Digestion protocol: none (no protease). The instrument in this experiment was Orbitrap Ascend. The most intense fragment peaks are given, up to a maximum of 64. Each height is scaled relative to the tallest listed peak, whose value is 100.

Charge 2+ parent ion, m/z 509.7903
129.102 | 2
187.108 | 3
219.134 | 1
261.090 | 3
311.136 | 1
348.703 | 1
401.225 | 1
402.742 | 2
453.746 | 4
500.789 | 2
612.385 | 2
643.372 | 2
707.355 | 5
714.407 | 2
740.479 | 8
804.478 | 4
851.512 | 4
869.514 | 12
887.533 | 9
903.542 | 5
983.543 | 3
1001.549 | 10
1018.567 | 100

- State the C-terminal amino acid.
  M = methionine.

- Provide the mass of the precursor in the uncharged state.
  1017.566 Da = 2 × (m/z − 1.00728).

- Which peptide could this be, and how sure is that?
  DVLRKKEM
Certainty: near certain, 99%

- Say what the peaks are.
  - y6, 804.48
- y6^2+, 402.74
- y7, 903.54
- b5, 612.39
- b6, 740.48
- b7, 869.51
- y2-H2O, 261.09
- b7-H2O, 851.51
- a2, 187.11
- parent-H2O^2+, 500.79
- parent, 1018.57